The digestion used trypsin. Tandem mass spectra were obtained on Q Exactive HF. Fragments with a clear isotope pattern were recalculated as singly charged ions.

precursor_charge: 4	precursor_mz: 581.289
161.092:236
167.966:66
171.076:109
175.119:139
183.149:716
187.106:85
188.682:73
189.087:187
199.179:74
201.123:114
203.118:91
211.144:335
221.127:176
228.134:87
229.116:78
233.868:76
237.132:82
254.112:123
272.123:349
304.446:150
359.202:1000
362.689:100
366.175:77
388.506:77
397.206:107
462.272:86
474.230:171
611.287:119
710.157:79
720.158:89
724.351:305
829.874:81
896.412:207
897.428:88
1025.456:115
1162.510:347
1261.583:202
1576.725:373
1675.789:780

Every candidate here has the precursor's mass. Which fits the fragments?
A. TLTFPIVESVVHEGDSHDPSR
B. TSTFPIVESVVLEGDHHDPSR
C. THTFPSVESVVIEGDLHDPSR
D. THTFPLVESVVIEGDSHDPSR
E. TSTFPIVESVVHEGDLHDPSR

The answer is TSTFPIVESVVHEGDLHDPSR, option E. Matched b and y ions: 4 for A, 10 for B, 7 for C, 4 for D and 13 for E.

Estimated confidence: 0.99
What each peak is: 175.12 is y_1 | 359.20 is y_3 | 474.23 is y_4 | 611.29 is y_5 | 362.69 is y_6^2+ | 896.41 is y_8 | 1025.46 is y_9 | 1162.51 is y_10 | 1261.58 is y_11 | 724.35 is y_13^2+ | 1576.73 is y_14 | 1675.79 is y_15 | 189.09 is b_2 | 829.87 is y_15-NH3^2+ | 171.08 is b_2-H2O | 272.12 is b_3-H2O | 161.09 is a_2 | 183.15 is internal-PI-CO | 187.11 is internal-SV | 201.12 is internal-VE-CO | 211.14 is internal-PI | 229.12 is internal-VE | 237.13 is internal-VH | 366.18 is internal-VHE